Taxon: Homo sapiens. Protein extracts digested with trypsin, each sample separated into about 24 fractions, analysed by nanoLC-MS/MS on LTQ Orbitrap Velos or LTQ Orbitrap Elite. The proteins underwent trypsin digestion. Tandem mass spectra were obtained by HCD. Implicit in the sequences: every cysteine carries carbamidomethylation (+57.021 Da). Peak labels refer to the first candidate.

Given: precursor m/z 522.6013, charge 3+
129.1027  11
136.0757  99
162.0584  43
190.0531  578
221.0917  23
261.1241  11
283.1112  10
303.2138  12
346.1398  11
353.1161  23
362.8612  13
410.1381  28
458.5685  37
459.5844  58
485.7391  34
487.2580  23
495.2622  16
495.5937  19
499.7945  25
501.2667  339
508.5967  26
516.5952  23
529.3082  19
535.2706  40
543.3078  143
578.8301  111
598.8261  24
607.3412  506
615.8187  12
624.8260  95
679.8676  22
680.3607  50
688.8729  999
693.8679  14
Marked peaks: 303.2138 [y2 +RK], 529.3082 [y4 +PE], 499.7945 [y9²⁺], 543.3078 [y10²⁺ +S], 578.8301 [y11²⁺ +A], 607.3412 [y12²⁺ +G], 688.8729 [y13²⁺ +Y], 459.5844 [y13³⁺], 190.0531 [b1 +(ac)-M(ox)], 353.1161 [b2 +Y], 410.1381 [b3 +G], 129.1027 [y1-H2O], 598.8261 [y12-NH3²⁺], 679.8676 [y13-H2O²⁺], 680.3607 [y13-NH3²⁺], 346.1398 [b3-CH4SO], 162.0584 [a1], 501.2667 [precursor-CH4SO³⁺], 516.5952 [precursor-H2O³⁺], 221.0917 [internal YG], 136.0757 [immonium Y]
Peptide matches:
1) (ac)-M(ox)YGASGGRAKPERK (0.99)
Modified residues: acetylation on the N-terminus and oxidation on M1 | Elemental formula: C65H108N22O21S | Theoretical neutral mass: 1564.7780 Da | Error: +2.6 ppm | Organism: Homo sapiens | Order not shown by the fragments: G6-K10, P11-E12, R13-K14